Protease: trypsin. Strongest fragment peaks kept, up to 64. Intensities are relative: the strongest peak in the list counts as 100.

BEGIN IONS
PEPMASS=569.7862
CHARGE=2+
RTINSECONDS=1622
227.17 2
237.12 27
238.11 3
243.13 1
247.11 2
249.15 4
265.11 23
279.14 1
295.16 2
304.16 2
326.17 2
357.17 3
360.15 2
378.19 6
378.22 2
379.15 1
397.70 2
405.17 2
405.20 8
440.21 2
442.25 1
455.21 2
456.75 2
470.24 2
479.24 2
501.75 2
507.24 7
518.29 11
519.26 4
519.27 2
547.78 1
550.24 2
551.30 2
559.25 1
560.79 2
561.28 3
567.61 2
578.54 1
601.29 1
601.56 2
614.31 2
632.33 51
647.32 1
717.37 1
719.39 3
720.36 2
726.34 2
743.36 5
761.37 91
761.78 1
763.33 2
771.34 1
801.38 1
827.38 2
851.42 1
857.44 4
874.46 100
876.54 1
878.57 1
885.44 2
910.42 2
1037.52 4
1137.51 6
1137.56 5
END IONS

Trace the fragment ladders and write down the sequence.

The precursor at m/z 569.7862 with charge 2+ has a neutral mass of 1137.558 Da.

For the y series, read from the C-terminus and start from water plus a proton (19.018):
y2 304.16: +285.14 = possibly E + R, or V + W
y3 405.20: +101.04 = T
y4 518.29: +113.09 = L/I
y5 632.33: +114.04 = N
y6 761.37: +129.04 = E
y7 874.46: +113.09 = L/I
y8 1037.52: +163.06 = Y
From the last y ion to the whole peptide (MH+): 101.05 = T

The b series is read from the N-terminus and starts from a proton (1.007):
b2 265.11: +264.10 = possibly T + Y
b3 378.19: +113.08 = L/I
b4 507.24: +129.05 = E

Result: TYLENLT<285.14>, incomplete where a mass is shown. Leu and Ile weigh the same, so both are written L.

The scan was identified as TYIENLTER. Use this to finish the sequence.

ER accounts for the 285.14 gap (calc. 285.144).
Its calculated mass is 1137.567 Da, and the precursor gives 1137.558.

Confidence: near certain
Ion assignments:
| m/z | ion |
|---|---|
| 237.12 | a2 |
| 247.11 | b2-H2O |
| 265.11 | b2 |
| 304.16 | y2 |
| 378.19 | b3 |
| 405.20 | y3 |
| 507.24 | b4 |
| 518.29 | y4 |
| 519.26 | y8²⁺ |
| 560.79 | prec-H2O²⁺ |
| 561.28 | prec-NH3²⁺ |
| 632.33 | y5 |
| 743.36 | y6-H2O |
| 761.37 | y6 |
| 857.44 | y7-NH3 |
| 874.46 | y7 |
| 1037.52 | y8 |